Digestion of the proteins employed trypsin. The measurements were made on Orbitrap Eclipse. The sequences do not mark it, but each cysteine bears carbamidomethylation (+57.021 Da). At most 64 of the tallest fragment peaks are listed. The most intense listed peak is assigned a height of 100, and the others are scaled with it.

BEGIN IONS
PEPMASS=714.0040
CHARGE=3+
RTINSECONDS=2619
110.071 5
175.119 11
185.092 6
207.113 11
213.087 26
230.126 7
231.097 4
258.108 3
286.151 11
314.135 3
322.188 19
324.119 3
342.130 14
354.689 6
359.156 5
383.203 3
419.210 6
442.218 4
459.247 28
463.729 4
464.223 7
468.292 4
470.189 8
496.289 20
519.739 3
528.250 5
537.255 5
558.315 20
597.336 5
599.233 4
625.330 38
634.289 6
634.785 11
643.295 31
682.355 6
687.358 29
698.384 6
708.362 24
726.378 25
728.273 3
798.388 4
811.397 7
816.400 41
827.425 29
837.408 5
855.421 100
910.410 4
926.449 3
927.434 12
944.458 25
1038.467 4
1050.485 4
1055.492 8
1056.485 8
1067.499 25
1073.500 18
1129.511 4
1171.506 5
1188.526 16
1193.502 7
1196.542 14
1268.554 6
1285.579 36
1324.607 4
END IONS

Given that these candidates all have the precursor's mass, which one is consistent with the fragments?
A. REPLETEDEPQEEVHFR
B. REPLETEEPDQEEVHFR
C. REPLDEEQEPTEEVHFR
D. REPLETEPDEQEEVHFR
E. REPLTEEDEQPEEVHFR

The answer is D. How many b and y ions does each candidate match? 18 for A, 18 for B, 11 for C, 22 for D and 16 for E.

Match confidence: near certain, 99%
Fragment annotation: 110.071: Imm-H | 175.119: y1 | 185.092: internal PD-CO | 213.087: internal PD | 230.126: y3^2+ | 231.097: internal ET | 258.108: internal EQ | 286.151: b2 | 322.188: y2 | 324.119: internal EPD-H2O | 342.130: internal EPD | 354.689: b6-H2O^2+ | 383.203: b3 | 419.210: b7-H2O^2+ | 442.218: y3-NH3 | 459.247: y3 | 463.729: y7-H2O^2+ | 464.223: y7-NH3^2+ | 468.292: a4 | 470.189: internal PDEQ | 496.289: b4 | 528.250: y8-H2O^2+ | 537.255: y8^2+ | 558.315: y4 | 597.336: a5 | 599.233: internal PDEQE | 625.330: b5 | 634.289: y10-H2O^2+ | 634.785: y10-NH3^2+ | 643.295: y10^2+ | 687.358: y5 | 698.384: a6 | 708.362: b6-H2O | 726.378: b6 | 728.273: internal PDEQEE | 798.388: y6-H2O | 816.400: y6 | 827.425: a7 | 837.408: b7-H2O | 855.421: b7 | 926.449: y7-H2O | 927.434: y7-NH3 | 944.458: y7 | 1055.492: y8-H2O | 1067.499: b9 | 1073.500: y8 | 1171.506: y9-NH3 | 1188.526: y9 | 1196.542: b10 | 1268.554: y10-NH3 | 1285.579: y10 | 1324.607: b11